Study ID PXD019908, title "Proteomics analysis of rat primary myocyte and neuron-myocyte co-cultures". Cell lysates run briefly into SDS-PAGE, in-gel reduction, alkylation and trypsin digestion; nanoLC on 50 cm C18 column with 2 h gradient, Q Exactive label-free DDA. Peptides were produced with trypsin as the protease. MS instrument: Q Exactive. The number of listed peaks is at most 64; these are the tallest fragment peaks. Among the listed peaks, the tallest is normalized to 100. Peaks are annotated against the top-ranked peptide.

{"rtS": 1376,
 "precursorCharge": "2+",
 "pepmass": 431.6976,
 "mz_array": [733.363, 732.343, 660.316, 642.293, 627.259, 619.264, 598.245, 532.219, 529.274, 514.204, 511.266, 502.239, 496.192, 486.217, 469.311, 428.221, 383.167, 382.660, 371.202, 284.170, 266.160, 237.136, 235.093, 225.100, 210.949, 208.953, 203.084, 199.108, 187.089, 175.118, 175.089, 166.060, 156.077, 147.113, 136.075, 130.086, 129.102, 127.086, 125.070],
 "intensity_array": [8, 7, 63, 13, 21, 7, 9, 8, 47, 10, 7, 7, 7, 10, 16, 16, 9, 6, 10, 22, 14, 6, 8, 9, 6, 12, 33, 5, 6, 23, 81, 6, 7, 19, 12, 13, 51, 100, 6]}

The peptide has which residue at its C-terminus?
Lysine, written K.

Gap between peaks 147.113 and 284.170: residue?
Measured gap 137.057 versus residue mass 137.059: a match to histidine (H).

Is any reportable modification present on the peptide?
No.

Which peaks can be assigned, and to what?
147.113: y1
284.170: y2
371.202: y3
428.221: y4
529.274: y5
660.316: y6
203.084: b2
129.102: y1-H2O
130.086: y1-NH3
266.160: y2-H2O
511.266: y5-H2O
642.293: y6-H2O
175.089: a2
225.100: int SH
383.167: int TGSH

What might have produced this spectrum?
#1 AMMTGSHK - 99%

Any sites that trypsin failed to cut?
Zero.